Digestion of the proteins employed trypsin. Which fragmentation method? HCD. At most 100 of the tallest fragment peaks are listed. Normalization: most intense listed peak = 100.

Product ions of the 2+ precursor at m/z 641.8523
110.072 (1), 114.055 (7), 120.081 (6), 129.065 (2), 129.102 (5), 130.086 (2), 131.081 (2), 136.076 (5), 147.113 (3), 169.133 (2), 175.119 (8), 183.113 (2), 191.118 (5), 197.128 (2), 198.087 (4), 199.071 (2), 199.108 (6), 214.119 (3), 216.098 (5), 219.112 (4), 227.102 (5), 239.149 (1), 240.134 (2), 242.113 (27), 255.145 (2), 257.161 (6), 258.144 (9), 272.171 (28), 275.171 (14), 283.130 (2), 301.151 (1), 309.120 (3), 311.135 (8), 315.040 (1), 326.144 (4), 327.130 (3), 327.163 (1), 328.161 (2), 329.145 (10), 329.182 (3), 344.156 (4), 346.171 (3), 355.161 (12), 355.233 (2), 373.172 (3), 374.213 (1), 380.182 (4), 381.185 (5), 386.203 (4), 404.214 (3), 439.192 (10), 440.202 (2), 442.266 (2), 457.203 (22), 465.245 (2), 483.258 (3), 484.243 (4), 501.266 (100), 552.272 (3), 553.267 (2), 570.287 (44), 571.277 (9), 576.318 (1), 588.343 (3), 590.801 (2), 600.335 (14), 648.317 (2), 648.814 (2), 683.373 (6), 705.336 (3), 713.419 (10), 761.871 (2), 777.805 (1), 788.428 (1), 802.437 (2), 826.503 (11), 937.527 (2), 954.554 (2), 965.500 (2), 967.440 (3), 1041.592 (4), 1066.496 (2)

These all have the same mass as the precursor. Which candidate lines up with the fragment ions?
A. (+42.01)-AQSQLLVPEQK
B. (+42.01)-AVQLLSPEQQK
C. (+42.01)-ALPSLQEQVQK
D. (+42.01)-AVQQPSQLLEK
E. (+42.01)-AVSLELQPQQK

Selected: A, (+42.01)-AQSQLLVPEQK. Matched b and y fragment ions: 15 for A, 3 for B, 3 for C, 2 for D and 3 for E.

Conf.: 0.99
Assignments: y4 at 501.266; b5 at 570.287; b2 at 242.113; b4 at 457.203; y2 at 275.171; y5 at 600.335; int. PEQ at 355.161; y7 at 826.503; y6 at 713.419; b3 at 329.145; b4-H2O at 439.192; y2-NH3 at 258.144; b3-H2O at 311.135; b1 at 114.055; y2-H2O at 257.161; b6 at 683.373; int. PE-CO at 199.108; int. QS at 216.098; int. PE at 227.102; y1-H2O at 129.102; y9 at 1041.592; y3-H2O at 386.203; y4-NH3 at 484.243; int. QS-H2O at 198.087; int. QSQ-H2O at 326.144; int. QSQ at 344.156; int. SQL at 329.182; a2 at 214.119; y4-H2O at 483.258; y3 at 404.214; y1 at 147.113; b5-H2O at 552.272; y1-NH3 at 130.086; int. VP at 197.128; int. QLL at 355.233; b5-NH3 at 553.267; y8 at 954.554; int. VP-CO at 169.133; y8-NH3 at 937.527; int. SQLL at 442.266; a3 at 301.151